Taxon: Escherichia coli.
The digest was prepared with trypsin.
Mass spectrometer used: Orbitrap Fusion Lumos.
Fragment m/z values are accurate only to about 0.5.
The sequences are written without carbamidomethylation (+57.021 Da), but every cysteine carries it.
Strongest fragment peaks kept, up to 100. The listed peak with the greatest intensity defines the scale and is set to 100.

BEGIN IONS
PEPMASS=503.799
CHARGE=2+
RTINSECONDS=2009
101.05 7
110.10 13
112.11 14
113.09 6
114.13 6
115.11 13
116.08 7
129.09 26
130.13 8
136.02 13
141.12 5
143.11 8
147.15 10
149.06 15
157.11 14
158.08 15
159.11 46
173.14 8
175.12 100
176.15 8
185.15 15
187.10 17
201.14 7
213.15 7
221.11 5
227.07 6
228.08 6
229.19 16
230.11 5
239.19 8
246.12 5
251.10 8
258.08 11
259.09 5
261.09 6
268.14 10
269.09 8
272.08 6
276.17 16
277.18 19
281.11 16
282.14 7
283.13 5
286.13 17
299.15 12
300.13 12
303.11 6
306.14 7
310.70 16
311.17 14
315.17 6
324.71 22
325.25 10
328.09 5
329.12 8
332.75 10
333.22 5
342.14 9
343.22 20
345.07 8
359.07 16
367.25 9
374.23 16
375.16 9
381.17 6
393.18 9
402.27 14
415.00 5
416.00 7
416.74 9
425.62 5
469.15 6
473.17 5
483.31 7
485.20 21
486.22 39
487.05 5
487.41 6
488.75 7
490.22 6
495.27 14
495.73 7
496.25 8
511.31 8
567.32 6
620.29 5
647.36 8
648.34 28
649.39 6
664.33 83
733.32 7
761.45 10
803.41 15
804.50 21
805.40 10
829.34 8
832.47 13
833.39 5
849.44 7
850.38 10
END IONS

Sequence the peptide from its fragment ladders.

With m/z 503.799 and charge 2+, the precursor has a neutral mass of 1005.583 Da.

The y series is read from the C-terminus and starts from water plus a proton (19.018):
y1 175.12: +156.10 = R
y2 246.12: +71.00 = A
y4 496.25: +250.13 = a gap that could be H + L/I, or S + Y
y5 567.32: +71.07 = A
y6 664.33: +97.01 = P
From the last y ion to the whole peptide (MH+): 342.26 = a gap that could be R + W

b ions: N-terminus first, starting mass one proton (1.007):
b 187.10: +186.09 = a gap that could be W, or A + D, or E + G, or S + V
b 343.22: +156.12 = R
b 511.31: +168.09 = a gap that could be A + P
b 648.34: +137.03 = H
b 761.45: +113.11 = L/I
b 832.47: +71.02 = A
How far from the last b ion to MH+ minus water? 156.11 = R

Reading, N- to C-terminus: [186.09 Da]RPAHLAR (unresolved stretches are given as masses). L stands for leucine or isoleucine, which have the same mass.

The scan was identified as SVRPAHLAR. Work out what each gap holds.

SV weighs 186.100, for the gap of 186.09.
Total: 1005.583 Da calculated, 1005.583 Da from the precursor.

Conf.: confident
Peak identities:
mz,ion
175.12,y(1)
664.33,y(6)
159.11,a(2)
648.34,b(6)
343.22,b(3)
187.10,b(2)
158.08,y(1)-NH3
803.41,y(7)-NH3
157.11,y(1)-H2O
832.47,b(8)
110.10,imm(H)
761.45,b(7)
325.25,b(3)-H2O
332.75,y(6)^2
647.36,y(6)-NH3
496.25,y(4)
511.31,b(5)
483.31,a(5)
315.17,a(3)
649.39,b(6) M+1
567.32,y(5)
833.39,b(8) M+1
246.12,y(2)